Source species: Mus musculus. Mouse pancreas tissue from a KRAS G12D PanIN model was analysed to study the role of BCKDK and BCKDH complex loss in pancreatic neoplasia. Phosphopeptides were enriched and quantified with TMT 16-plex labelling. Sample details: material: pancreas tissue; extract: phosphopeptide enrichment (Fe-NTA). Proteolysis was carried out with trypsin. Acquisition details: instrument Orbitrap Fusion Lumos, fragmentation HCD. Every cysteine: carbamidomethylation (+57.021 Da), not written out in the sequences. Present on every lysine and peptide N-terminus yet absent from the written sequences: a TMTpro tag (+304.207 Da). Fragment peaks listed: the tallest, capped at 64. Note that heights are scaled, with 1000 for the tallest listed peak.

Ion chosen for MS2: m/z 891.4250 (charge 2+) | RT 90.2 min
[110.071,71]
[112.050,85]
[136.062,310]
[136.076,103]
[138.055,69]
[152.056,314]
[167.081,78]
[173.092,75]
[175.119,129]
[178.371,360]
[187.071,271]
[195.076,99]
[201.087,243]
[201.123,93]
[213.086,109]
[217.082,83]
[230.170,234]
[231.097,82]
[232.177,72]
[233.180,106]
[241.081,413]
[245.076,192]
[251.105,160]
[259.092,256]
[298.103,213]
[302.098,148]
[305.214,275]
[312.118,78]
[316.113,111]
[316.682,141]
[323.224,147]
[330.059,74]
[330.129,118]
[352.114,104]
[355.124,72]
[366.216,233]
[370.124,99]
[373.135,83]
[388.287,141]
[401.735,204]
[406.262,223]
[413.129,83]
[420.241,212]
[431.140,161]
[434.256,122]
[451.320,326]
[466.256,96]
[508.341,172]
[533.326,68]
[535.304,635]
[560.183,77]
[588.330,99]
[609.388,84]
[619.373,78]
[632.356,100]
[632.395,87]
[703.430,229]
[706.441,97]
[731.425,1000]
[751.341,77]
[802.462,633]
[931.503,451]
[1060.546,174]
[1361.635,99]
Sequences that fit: {"TEPVAEEGEDAVTM": "99%"}
Mods: only the fixed ones
Backbone bonds with an ion: 9 of 13
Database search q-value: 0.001
Protein: Tumor protein D52 (Tpd52, Q62393)
Protein positions: 50-63
Protein's organism: Mus musculus
Precursor neutral mass: 1780.835 Da
Annotation:
[110.071,71] = unassigned
[112.050,85] = unassigned
[136.062,310] = unassigned
[136.076,103] = unassigned
[138.055,69] = unassigned
[152.056,314] = unassigned
[167.081,78] = unassigned
[173.092,75] = unassigned
[175.119,129] = unassigned
[178.371,360] = unassigned
[187.071,271] = unassigned
[195.076,99] = unassigned
[201.087,243] = unassigned
[201.123,93] = unassigned
[213.086,109] = unassigned
[217.082,83] = unassigned
[230.170,234] = unassigned
[231.097,82] = unassigned
[232.177,72] = unassigned
[233.180,106] = unassigned
[241.081,413] = unassigned
[245.076,192] = unassigned
[251.105,160] = y2
[259.092,256] = unassigned
[298.103,213] = internal EEG-H2O
[302.098,148] = internal GED
[305.214,275] = intact tag
[312.118,78] = internal AEE-H2O
[316.113,111] = internal EEG
[316.682,141] = unassigned
[323.224,147] = unassigned
[330.059,74] = unassigned
[330.129,118] = internal AEE
[352.114,104] = unassigned
[355.124,72] = unassigned
[366.216,233] = unassigned
[370.124,99] = unassigned
[373.135,83] = internal GEDA
[388.287,141] = unassigned
[401.735,204] = unassigned
[406.262,223] = b1
[413.129,83] = unassigned
[420.241,212] = unassigned
[431.140,161] = internal EGED
[434.256,122] = unassigned
[451.320,326] = unassigned
[466.256,96] = unassigned
[508.341,172] = unassigned
[533.326,68] = unassigned
[535.304,635] = b2
[560.183,77] = unassigned
[588.330,99] = unassigned
[609.388,84] = unassigned
[619.373,78] = unassigned
[632.356,100] = b3
[632.395,87] = unassigned
[703.430,229] = a4
[706.441,97] = unassigned
[731.425,1000] = b4
[751.341,77] = unassigned
[802.462,633] = b5
[931.503,451] = b6
[1060.546,174] = b7
[1361.635,99] = b10